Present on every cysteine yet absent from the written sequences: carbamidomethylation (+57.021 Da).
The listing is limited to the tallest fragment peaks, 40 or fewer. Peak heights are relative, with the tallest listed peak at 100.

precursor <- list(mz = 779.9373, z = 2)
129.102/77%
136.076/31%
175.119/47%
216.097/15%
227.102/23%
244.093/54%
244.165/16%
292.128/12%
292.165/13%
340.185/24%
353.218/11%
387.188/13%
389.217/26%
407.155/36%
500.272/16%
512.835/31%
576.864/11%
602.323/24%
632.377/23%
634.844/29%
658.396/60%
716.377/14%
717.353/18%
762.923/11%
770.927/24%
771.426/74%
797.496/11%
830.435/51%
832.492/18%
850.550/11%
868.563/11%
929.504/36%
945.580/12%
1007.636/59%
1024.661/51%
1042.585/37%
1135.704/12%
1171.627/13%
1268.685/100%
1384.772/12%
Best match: NEYQPLLLAVSRR
Est. probability: 90%
Modifications: none
Formula: C69H115N21O20
Matched intensity: 45%
Order not fixed by the main ion series: N1-E2, P5-R12
Peak assignments:
129.102/77% ?
136.076/31% imm(Y)
175.119/47% y1
216.097/15% a2
227.102/23% ?
244.093/54% b2
244.165/16% ?
292.128/12% int YQ
292.165/13% ?
340.185/24% ?
353.218/11% ?
387.188/13% ?
389.217/26% ?
407.155/36% b3
500.272/16% ?
512.835/31% y9++
576.864/11% y10++
602.323/24% ?
632.377/23% ?
634.844/29% ?
658.396/60% y11++
716.377/14% ?
717.353/18% ?
762.923/11% ?
770.927/24% prec-H2O++
771.426/74% prec-NH3++
797.496/11% y7-NH3
830.435/51% ?
832.492/18% ?
850.550/11% ?
868.563/11% ?
929.504/36% ?
945.580/12% ?
1007.636/59% y9-NH3
1024.661/51% y9
1042.585/37% ?
1135.704/12% y10-NH3
1171.627/13% ?
1268.685/100% ?
1384.772/12% ?

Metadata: Sample details: run type: standard. Fragmented using HCD. Origin: chemical peptide synthesis.